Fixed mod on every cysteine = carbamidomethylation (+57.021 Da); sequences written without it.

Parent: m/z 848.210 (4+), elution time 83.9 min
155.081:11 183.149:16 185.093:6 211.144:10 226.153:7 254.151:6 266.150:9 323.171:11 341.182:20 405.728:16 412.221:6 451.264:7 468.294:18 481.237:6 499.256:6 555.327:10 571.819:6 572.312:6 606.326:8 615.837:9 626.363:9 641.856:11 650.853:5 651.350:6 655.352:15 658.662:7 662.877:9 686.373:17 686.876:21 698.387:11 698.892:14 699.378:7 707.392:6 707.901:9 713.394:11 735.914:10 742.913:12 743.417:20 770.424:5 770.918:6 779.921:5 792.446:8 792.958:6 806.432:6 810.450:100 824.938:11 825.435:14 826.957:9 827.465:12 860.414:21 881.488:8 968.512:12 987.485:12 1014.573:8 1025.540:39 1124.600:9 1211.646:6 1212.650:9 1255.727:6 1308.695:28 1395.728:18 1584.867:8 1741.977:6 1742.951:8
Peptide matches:
#1 LPPASVIAHQLGASAAVSAPGVSPSVGSAPSASPPVR (confidence 0.99)
Modified residues: none | Calculated mass: 3388.8103 Da | Share of listed intensity explained: 70% | Protein: Uncharacterized protein (TGME49_240060, A0A125YYK6) | Residues: 789-825 | Precursor neutral mass: 3388.811 Da | Residues the ladder does not order: L1-P2, P3-Q10, L11-A13, S14-A15, S18-A19, P20-V22, P34-R37
Peak assignments: 468.294: y4 | 555.327: y5 | 626.363: y6 | 713.394: y7 | 810.450: y8 | 405.728: y8++ | 881.488: y9 | 968.512: y10 | 1025.540: y11 | 1124.600: y12 | 1211.646: y13 | 606.326: y13++ | 1308.695: y14 | 1395.728: y15 | 824.938: y18++ | 211.144: b2 | 1014.573: b10 | 1255.727: b13 | 707.392: b15++ | 742.913: b16++ | 792.446: b17++ | 1741.977: b19 | 451.264: y4-NH3 | 662.877: b14-H2O++ | 698.387: b15-H2O++ | 698.892: b15-NH3++ | 826.957: b18-H2O++ | 827.465: b18-NH3++ | 183.149: a2 | 155.081: int. PG | 185.093: int. SP | 254.151: int. PGV | 266.150: int. PPA | 341.182: int. PGVS | 499.256: int. PSVGSA | 743.417: b16++ isotope | 825.435: y18++ isotope | 1212.650: y13 isotope

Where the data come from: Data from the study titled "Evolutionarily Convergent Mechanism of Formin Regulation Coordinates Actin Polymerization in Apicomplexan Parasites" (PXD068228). Sample from Toxoplasma gondii ME49. Experimental condition: strain: ME49; extract: in-gel tryptic digest. For digestion, trypsin was used. The mass spectrometer was Orbitrap Eclipse.